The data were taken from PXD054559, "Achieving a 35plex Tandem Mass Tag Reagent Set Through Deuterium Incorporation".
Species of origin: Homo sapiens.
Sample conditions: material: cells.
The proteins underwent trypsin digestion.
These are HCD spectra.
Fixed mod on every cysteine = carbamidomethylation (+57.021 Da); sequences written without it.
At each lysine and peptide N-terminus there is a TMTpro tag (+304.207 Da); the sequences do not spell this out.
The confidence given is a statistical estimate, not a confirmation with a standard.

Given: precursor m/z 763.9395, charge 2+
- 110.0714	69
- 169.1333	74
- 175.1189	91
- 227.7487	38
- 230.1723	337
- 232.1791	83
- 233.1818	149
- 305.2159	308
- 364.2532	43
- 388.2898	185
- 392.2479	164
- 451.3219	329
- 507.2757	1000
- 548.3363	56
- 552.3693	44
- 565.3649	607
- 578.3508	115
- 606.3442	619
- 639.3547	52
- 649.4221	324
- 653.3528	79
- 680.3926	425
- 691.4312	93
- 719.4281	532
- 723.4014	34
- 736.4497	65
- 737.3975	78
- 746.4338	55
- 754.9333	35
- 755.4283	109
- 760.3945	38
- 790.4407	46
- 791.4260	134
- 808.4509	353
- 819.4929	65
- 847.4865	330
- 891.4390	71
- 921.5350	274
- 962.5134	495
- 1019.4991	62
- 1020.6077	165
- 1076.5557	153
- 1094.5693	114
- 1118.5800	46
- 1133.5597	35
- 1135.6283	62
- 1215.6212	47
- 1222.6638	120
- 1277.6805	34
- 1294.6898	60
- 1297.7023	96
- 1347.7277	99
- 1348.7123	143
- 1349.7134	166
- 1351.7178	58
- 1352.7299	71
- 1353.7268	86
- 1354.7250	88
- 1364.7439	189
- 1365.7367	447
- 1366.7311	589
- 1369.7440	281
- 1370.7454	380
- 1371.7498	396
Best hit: SDVLQDNK, probability 0.99
Calculated mass: 1525.8597 Da; Precursor error: +3.1 ppm; Matched intensity: 54%; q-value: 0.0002; Residues whose order the peaks leave open: none
Fragment matches: {"intact tag": 305.2159, "a1": 364.2532, "b1": 392.2479, "y1": 451.3219, "b2": 507.2757, "y2-17": 548.3363, "y2": 565.3649, "a3": 578.3508, "b3": 606.3442, "y3": 680.3926, "a4": 691.4312, "b4": 719.4281, "parent-18(2+)": 754.9333, "parent-17(2+)": 755.4283, "y4-18": 790.4407, "y4-17": 791.4260, "y4": 808.4509, "a5": 819.4929, "b5": 847.4865, "y5": 921.5350, "b6": 962.5134, "y6": 1020.6077, "b7": 1076.5557, "y7": 1135.6283}